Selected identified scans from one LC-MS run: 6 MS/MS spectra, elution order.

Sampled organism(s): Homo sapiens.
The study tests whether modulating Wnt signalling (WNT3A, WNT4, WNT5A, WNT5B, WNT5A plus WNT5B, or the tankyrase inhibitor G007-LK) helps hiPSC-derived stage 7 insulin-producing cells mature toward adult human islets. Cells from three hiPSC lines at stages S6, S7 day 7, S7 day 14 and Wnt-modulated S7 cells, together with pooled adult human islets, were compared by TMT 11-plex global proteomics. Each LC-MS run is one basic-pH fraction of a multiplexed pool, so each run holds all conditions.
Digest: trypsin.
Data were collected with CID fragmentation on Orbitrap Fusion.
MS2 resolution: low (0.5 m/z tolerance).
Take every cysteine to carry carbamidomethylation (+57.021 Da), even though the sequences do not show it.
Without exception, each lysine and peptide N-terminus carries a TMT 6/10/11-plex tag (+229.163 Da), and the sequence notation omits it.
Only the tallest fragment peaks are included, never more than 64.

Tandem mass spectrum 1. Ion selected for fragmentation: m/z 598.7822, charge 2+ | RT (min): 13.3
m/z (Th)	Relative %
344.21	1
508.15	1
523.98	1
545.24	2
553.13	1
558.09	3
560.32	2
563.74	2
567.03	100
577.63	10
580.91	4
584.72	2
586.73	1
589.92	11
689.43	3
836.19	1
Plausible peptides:
#1 NSEEM[Oxidation]WR	strong
Precursor error: +0.3 ppm; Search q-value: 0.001; Protein: Exocyst complex component 8 (EXOC8, Q8IYI6); Residues the ladder does not order: N1-E4, M5-R7
Matched peaks:
m/z 589.92: parent-H2O++
m/z 689.43: b4+

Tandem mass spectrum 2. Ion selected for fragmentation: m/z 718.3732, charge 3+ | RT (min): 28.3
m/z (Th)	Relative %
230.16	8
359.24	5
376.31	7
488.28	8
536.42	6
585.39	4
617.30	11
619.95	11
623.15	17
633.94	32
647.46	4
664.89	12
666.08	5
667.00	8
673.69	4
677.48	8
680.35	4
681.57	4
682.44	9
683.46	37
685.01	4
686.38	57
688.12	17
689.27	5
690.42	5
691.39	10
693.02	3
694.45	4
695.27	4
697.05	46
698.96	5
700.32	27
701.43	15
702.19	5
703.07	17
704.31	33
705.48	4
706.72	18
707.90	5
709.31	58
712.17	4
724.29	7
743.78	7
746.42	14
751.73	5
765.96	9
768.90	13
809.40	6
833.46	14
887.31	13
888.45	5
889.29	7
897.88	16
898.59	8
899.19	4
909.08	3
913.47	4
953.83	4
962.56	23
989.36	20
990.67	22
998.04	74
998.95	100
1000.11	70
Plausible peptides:
#1 EEEEYKYTSCK	very strong
Precursor error: +0.5 ppm; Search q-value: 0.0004; Protein: Formin-binding protein 1 (FNBP1, Q96RU3); Residues the ladder does not order: Y5-K6
Matched peaks:
m/z 376.31: y1+
m/z 488.28: b2+
m/z 617.30: b3+
m/z 623.15: y3+
m/z 633.94: b6++
m/z 704.31: y7++
m/z 706.72: b7-NH3++ or b7-H2O++
m/z 724.29: y4+
m/z 746.42: b4+
m/z 765.96: b8++
m/z 768.90: y8++
m/z 809.40: b9++
m/z 833.46: y9++
m/z 887.31: y5+
m/z 888.45: y5+ 13C
m/z 897.88: y10++

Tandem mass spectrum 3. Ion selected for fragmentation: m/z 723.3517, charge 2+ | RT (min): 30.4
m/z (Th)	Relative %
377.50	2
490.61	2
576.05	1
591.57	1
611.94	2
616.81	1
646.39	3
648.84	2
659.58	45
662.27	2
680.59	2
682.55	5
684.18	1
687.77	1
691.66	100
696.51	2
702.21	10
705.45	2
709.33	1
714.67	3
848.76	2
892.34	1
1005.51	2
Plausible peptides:
#1 FLTEQM[Oxidation]M[Oxidation]ER	strong
Precursor error: -0.3 ppm; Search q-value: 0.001; Protein: Cohesin subunit SA-1 (STAG1, Q8WVM7); Residues the ladder does not order: F1-Q5, M6-R9
Matched peaks:
m/z 714.67: parent-H2O++
m/z 848.76: b5+

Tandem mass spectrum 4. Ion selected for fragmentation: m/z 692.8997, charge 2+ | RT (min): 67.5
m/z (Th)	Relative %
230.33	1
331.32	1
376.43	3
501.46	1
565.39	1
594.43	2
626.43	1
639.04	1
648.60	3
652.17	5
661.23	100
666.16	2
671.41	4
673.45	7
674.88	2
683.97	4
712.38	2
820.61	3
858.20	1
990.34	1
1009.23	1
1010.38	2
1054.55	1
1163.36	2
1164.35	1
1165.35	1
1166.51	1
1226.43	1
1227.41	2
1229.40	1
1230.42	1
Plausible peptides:
#1 TSM[Oxidation]FPSLK	strong
Precursor error: +0.8 ppm; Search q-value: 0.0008; Protein: Tubulin-specific chaperone E (TBCE, Q15813); Residues the ladder does not order: T1-M3, P5-L7
Matched peaks:
m/z 376.43: y1+
m/z 673.45: y4+
m/z 683.97: parent-H2O++
m/z 712.38: b4+
m/z 820.61: y5+

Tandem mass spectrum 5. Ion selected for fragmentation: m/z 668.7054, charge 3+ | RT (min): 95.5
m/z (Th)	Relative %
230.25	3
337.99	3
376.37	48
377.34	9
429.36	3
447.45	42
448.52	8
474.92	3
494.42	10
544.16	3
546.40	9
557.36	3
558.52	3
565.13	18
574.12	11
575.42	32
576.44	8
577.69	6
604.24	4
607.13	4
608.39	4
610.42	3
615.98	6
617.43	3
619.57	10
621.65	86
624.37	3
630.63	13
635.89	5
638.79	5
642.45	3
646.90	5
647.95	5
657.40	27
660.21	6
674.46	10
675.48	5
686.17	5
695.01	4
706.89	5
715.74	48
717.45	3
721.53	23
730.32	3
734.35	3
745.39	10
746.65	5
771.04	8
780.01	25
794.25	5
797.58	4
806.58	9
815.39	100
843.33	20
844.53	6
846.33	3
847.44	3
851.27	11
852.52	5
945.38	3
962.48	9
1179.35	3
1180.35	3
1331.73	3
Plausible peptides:
#1 FECQGPPTLAVQAK	very strong
Precursor error: +1.4 ppm; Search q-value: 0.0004; Protein: Slit homolog 1 protein (SLIT1, O75093); Residues the ladder does not order: F1-Q4, P6-T8
Matched peaks:
m/z 337.99: y4++
m/z 376.37: y1+
m/z 429.36: y2-H2O+
m/z 447.45: y2+
m/z 448.52: y2+ 13C
m/z 557.36: y3-H2O+
m/z 565.13: b8-H2O++
m/z 574.12: b8++
m/z 575.42: y3+
m/z 576.44: y3+ 13C
m/z 577.69: y9++
m/z 621.65: b9-H2O++
m/z 630.63: b9++
m/z 674.46: y4+
m/z 675.48: y4+ 13C
m/z 715.74: b11++
m/z 745.39: y5+
m/z 794.25: b4+
m/z 815.39: b13++
m/z 851.27: b5+

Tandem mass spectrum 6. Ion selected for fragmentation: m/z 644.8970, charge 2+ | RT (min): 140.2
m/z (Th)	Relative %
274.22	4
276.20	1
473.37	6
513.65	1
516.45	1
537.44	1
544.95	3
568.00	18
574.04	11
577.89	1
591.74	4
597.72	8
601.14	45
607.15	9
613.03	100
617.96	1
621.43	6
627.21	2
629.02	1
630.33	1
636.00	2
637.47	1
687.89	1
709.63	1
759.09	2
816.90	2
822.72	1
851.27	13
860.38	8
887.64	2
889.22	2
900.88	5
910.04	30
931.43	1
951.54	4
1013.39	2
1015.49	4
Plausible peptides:
#1 ALVM[Oxidation]LLEVR	strong
Precursor error: +0.6 ppm; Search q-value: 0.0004; Residues the ladder does not order: A1-E7, V8-R9
Matched peaks:
m/z 274.22: y2+
m/z 636.00: parent-H2O++
m/z 1015.49: b7+